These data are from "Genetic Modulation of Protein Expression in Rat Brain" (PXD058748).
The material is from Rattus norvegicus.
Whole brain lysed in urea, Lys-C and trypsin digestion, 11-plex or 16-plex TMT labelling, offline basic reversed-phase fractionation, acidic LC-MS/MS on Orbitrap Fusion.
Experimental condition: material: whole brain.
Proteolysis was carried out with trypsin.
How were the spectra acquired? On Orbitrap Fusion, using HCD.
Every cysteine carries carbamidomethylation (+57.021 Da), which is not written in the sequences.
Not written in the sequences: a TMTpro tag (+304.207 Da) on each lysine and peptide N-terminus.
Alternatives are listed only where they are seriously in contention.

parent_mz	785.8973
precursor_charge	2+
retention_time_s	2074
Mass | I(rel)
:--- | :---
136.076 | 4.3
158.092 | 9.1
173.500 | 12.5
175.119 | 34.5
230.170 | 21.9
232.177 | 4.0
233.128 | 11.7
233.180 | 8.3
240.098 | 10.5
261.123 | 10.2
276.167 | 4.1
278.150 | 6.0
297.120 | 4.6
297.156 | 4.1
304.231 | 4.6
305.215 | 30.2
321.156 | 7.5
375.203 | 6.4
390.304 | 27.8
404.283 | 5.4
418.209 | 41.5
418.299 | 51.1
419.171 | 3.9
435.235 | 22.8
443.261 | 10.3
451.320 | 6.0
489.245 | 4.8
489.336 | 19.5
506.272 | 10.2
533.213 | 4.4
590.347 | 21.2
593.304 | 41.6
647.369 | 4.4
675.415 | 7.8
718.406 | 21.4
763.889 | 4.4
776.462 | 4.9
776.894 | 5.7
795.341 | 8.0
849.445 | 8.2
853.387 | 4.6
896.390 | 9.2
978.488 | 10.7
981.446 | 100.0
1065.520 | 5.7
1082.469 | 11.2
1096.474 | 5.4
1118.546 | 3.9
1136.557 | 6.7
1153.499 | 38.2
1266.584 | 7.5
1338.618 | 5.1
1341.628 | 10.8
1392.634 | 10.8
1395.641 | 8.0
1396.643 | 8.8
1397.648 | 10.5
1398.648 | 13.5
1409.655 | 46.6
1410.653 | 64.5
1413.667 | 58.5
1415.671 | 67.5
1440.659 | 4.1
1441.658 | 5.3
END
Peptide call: LGDGAMESAPYR (prob. 99%)
Formula: C61[13C]7H108N16[15N]2O22S
Precursor error: +1.2 ppm
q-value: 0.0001
From protein: Mitochondrial uncoupling protein 4 (Slc25a27, Q9EPH5)
Neutral mass: 1569.780 Da
Residues whose order the peaks leave open: P10-Y11
Annotated peaks: 175.119 y1; 435.235 y3; 506.272 y4; 593.304 y5; 853.387 y7; 981.446 y9; 1096.474 y10; 1153.499 y11; 418.299 b1; 590.347 b3; 647.369 b4; 718.406 b5; 849.445 b6; 978.488 b7; 1065.520 b8; 1136.557 b9; 158.092 y1-17; 321.156 y2-17; 418.209 y3-17; 489.245 y4-17; 1118.546 b9-18; 390.304 a1; 776.894 parent-18^2; 233.128 int PY-28; 261.123 int PY; 136.076 Imm-Y; 305.215 cleaved tag